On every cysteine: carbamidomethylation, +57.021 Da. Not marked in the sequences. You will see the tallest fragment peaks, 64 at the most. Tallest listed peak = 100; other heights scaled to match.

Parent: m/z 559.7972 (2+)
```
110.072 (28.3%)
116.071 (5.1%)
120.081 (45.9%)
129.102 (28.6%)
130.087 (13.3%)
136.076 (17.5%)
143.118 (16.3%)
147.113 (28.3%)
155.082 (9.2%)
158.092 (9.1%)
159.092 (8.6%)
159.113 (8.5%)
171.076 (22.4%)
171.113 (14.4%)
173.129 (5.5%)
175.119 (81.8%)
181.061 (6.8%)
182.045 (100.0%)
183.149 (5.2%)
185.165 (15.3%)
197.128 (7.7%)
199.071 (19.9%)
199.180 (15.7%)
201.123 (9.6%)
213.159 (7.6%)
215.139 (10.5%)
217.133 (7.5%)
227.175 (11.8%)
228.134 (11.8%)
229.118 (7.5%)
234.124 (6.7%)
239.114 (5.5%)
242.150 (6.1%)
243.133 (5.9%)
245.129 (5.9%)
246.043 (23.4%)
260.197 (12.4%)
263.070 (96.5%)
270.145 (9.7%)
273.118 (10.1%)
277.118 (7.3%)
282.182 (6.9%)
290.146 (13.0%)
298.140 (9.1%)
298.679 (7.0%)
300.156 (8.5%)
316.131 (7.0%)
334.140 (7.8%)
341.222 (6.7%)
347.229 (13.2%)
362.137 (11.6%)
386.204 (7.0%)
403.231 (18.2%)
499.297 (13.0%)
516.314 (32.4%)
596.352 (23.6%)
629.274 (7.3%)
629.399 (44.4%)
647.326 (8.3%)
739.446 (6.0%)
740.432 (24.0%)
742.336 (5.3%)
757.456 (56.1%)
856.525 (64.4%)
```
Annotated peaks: 263.070 (b2), 175.119 (y1), 856.525 (y7), 757.456 (y6), 629.399 (y5), 516.314 (y4), 740.432 (y6-NH3), 199.071 (b2-CH4SO), 403.231 (y3), 199.180 (LL-CO internal), 290.146 (y2), 228.134 (VQ internal), 227.175 (LL internal), 362.137 (b3), 273.118 (y2-NH3), 201.123 (LD-CO internal), 158.092 (y1-NH3), 298.140 (b3-CH4SO), 334.140 (a3), 229.118 (LD internal), 386.204 (y3-NH3), 242.150 (QL internal), 739.446 (y6-H2O)
Suggested sequence: DM[Oxidation]VQLLLDR, probability 0.99
Molecular formula: C47H83N13O16S
Calculated mass: 1117.5801 Da
Precursor mass error: -0.3 ppm
Matched intensity: 49%
Bonds covered: 7 of 8
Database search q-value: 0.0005
Measured neutral mass: 1117.580 Da

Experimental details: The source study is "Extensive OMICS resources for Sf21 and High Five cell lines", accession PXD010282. Organisms in this study: Spodoptera frugiperda and Trichoplusia ni. Sample details: strain: Sf21; material: cells; extract: tryptic peptides, high pH reversed-phase prefractionated; method: MaxQuant Andromeda peak list, HCD FTMS. Proteins were proteolysed with trypsin. Fragment m/z values are singly charged equivalents where a charge could be assigned, and as recorded otherwise.